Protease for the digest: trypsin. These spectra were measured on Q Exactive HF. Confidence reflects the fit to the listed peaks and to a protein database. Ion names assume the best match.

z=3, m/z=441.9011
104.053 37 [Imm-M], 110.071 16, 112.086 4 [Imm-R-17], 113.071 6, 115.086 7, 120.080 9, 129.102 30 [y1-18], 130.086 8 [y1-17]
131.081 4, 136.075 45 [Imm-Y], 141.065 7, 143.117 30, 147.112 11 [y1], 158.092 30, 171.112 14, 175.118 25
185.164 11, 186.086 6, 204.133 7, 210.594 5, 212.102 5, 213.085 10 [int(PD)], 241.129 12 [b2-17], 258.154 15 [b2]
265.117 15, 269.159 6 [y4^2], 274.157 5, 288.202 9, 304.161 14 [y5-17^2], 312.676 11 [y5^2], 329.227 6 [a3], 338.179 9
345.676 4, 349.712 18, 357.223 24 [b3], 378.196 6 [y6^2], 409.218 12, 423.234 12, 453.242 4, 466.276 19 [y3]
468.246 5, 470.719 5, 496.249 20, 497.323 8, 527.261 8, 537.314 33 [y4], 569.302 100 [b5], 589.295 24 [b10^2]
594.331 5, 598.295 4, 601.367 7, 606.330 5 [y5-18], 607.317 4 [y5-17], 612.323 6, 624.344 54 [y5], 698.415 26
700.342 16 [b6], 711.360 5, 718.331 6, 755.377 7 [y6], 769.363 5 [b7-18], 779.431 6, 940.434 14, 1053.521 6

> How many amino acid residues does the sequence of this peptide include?
Number of residues: 11.

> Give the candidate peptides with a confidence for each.
TRVPDMSAYRK
Match probability: 99%
Could also be: -

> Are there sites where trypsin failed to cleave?
2, C-terminal to R2 and R10.

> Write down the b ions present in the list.
b2, b3, b5, b6 and b10.

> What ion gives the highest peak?
At m/z 569.302: b5, corresponding to the first 5 residues (TRVPD), charge 1+.

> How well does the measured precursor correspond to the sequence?
The calculated m/z comes out at 441.8994, for an error of +3.7 ppm.